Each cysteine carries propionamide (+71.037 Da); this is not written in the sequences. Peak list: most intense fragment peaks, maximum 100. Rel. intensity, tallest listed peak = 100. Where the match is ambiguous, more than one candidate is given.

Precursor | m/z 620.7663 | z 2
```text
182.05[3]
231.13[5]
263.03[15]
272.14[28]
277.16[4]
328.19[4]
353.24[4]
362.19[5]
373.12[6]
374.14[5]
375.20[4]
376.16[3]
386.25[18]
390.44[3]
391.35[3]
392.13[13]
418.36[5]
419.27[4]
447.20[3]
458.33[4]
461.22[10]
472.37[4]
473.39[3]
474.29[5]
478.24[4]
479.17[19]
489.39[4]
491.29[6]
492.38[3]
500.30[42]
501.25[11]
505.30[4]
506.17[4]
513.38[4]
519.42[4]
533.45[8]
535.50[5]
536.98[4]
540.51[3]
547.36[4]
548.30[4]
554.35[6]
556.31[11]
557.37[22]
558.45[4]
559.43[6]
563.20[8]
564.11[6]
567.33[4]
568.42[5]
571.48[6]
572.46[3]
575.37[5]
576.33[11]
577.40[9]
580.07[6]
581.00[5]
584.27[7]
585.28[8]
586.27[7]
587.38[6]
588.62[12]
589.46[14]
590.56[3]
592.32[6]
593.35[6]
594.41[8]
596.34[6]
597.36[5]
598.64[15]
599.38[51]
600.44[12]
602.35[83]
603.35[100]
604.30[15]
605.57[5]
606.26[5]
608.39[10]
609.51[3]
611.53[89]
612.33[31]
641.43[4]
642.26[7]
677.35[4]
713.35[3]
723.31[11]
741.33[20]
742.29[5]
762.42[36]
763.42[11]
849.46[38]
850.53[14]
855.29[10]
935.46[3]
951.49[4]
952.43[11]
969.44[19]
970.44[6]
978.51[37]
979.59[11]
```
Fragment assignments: 263.03 = b2+, 272.14 = y2+, 386.25 = y3+, 392.13 = b3+, 461.22 = b4-H2O+, 479.17 = b4+, 500.30 = y4+, 501.25 = y4+ M+1, 599.38 = y5+, 600.44 = y5+ M+1, 611.53 = p-H2O++, 642.26 = b5+, 713.35 = a6+, 723.31 = b6-H2O+, 741.33 = b6+, 742.29 = b6+ M+1, 762.42 = y6+, 763.42 = y6+ M+1, 849.46 = y7+, 850.53 = y7+ M+1, 855.29 = b7+, 952.43 = b8-NH3+, 969.44 = b8+, 970.44 = b8+ M+1, 978.51 = y8+, 979.59 = y8+ M+1
Potential peptides:
1) DM[+15.9949]ESYVNNPR (99%)
Precursor mass error: -0.8 ppm | Intensity explained: 47% | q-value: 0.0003 | Order not fixed by the main ion series: D1-M2, P9-R10

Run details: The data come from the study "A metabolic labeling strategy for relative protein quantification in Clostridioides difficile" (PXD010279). Species sampled: Clostridioides difficile 630. Conditions of this sample: strain: 630Δerm; material: cells; extract: cytosolic protein fraction; medium: brain heart infusion (BHI) complex medium; time: late exponential phase; internal standard: 15N-labelled cells grown on 15N-CDCM. The protein sample was treated with trypsin for digestion. Note that the data were acquired on LTQ Orbitrap Velos with CID fragmentation. Fragments were measured at unit resolution, so match them within 0.5 m/z.